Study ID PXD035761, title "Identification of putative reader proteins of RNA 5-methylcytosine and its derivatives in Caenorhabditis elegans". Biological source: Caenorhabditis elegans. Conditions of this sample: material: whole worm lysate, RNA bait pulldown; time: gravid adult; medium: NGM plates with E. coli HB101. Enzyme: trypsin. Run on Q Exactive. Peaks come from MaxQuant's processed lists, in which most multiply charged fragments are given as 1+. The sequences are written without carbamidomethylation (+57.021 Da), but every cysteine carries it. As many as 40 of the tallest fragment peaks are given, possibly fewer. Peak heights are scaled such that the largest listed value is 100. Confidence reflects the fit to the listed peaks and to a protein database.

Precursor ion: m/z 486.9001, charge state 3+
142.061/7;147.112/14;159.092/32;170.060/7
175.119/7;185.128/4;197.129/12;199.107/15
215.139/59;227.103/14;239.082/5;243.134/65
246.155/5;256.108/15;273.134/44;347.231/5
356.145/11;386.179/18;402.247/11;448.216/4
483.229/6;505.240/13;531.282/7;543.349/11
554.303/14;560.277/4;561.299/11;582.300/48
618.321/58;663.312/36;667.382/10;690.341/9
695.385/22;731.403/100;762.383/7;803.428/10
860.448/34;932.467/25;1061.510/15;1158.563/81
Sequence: NWPEELEEREK, probability 99%
Modifications: none | Formula: C63H95N17O23 | Calculated mass: 1457.6787 Da | Precursor mass error: -0.1 ppm | Cleavages seen: 7 of 10 | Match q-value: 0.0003 | Protein match: Helicase ATP-binding domain-containing protein (drh-3, Q93413) | Protein positions: 313-323 | Protein's organism: Caenorhabditis elegans | Observed mass: 1457.678 Da
Assigned peaks:
* 1158.56 = y9
* 273.13 = a2
* 159.09 = imm. W
* 932.47 = y7
* 1061.51 = y8
* 147.11 = y1
* 561.30 = y4
* 356.15 = int. PEE
* 803.43 = y6
* 690.34 = y5